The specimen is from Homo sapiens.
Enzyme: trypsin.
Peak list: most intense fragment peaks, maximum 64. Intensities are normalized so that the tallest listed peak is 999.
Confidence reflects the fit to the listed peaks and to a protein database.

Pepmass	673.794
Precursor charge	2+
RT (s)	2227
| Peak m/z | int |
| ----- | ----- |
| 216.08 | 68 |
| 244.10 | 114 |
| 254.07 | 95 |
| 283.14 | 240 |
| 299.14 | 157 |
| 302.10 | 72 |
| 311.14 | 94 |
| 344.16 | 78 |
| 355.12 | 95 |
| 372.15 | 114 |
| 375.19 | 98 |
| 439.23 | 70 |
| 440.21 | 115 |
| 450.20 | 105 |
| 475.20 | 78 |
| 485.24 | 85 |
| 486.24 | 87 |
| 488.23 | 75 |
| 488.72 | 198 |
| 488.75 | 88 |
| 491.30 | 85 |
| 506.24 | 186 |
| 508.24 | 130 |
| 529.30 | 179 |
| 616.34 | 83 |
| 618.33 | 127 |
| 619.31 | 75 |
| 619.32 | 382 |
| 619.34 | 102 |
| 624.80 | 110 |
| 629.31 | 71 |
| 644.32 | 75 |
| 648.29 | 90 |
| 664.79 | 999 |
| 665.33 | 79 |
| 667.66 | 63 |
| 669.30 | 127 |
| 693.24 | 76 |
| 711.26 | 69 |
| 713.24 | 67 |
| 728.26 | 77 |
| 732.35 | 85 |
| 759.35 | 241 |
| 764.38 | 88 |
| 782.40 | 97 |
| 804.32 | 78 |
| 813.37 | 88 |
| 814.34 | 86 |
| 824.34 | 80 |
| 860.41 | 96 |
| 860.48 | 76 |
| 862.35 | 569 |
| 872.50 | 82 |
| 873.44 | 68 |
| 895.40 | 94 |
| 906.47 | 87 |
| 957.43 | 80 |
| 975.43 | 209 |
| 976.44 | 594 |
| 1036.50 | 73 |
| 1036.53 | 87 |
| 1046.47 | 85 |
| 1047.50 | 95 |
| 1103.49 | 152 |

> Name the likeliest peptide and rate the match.
  QDGALY[Phospho]LMAER 0.99

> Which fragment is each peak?
y3	375.19
y4	506.24
y5	619.32
y6	862.35
y7	975.43
y7^2	488.23
y8	1046.47
y9	1103.49
b2	244.10
b4	372.15
b5	485.24
b6	728.26
y7-18	957.43
b4-17	355.12
b7-17	824.34
a4	344.16
p-98^2	624.80
p-18^2	664.79

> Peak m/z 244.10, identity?
That peak, m/z 244.10, is b2: the first 2 residues (QD), charge 1+.

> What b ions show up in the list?
b2, b4, b5 and b6.

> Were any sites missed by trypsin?
Missed sites: 0.

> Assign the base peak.
mz=664.79; ion=p-18^2; description=the whole peptide after loss of water